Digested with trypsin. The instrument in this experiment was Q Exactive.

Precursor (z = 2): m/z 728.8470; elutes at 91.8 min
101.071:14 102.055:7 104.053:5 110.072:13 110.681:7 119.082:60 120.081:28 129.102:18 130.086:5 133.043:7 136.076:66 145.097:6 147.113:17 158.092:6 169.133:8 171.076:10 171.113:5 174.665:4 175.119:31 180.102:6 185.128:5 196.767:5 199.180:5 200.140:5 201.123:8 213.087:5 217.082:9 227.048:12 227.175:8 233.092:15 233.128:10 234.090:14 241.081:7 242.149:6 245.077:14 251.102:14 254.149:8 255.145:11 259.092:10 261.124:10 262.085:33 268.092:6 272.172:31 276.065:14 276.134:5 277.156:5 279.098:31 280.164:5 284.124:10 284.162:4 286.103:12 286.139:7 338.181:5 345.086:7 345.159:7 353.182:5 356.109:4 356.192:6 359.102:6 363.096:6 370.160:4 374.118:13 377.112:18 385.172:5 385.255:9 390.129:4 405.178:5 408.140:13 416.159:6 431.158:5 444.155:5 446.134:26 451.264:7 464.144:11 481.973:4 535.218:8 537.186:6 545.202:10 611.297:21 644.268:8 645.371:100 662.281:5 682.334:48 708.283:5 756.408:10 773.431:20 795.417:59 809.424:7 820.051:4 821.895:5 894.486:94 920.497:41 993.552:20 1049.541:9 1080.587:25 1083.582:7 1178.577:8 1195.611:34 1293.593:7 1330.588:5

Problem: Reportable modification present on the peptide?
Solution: Yes, it has carbamidomethylation on C2 and carbamidomethylation on C9.

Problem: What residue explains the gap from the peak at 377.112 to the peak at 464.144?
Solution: For a gap of 87.032, the match is serine (S), with residue mass 87.032.

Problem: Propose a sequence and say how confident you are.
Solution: TC(cam)DSVVLAC(cam)LYR (secure)

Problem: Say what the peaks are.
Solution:
y(7)	894.486
immonium Y	136.076
y(6)	795.417
y(5)	682.334
y(10)	1195.611
b(2)	262.085
y(1)	175.119
b(4)-H2O	446.134
y(9)	1080.587
y(4)	611.297
y(8)	993.552
b(3)	377.112
a(2)	234.090
b(4)	464.144
b(5)-H2O	545.202
b(6)-H2O	644.268
y(10)-NH3	1178.577
y(3)	451.264
immonium C(cam)	133.043
LAC(cam) internal	345.159
C(cam)DS-H2O internal	345.086
C(cam)DS internal	363.096
y(1)-NH3	158.092
b(3)-H2O	359.102
y(2)	338.181
b(6)	662.281